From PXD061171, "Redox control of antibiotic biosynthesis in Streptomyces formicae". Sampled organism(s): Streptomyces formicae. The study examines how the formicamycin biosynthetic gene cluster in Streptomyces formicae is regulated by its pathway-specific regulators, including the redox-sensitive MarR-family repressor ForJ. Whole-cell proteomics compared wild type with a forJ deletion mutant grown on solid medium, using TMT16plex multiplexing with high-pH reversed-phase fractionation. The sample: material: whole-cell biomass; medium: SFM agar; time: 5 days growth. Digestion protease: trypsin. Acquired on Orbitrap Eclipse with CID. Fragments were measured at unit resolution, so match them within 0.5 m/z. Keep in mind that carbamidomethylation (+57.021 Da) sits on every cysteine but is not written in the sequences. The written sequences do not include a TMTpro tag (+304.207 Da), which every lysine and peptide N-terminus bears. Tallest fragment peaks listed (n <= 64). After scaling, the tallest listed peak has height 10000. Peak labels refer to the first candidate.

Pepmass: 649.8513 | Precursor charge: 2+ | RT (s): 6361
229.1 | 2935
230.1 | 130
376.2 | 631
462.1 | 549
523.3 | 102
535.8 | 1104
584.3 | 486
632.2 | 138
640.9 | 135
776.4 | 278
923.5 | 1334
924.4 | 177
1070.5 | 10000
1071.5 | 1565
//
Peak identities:
b6 1070.5
y2 229.1
b6 M+1 1071.5
b5 923.5
y3 376.2
b7++ 584.3
b4 776.4
b5 M+1 924.4
y4 523.3
Suggested sequence: DQLDFFPL - highly likely
Mods: only the fixed ones
Theoretical neutral mass: 1297.6879 Da
Mass error: +0.1 ppm
Matched intensity: 89%
Cleavages seen: 4 of 7
Protein: Polyribonucleotide nucleotidyltransferase (pnp, A0ABY3WHJ1)
Protein positions: 59-66
Organism: Streptomyces formicae
Specificity: one end was not made by the enzyme
Residues whose order the peaks leave open: D1-D4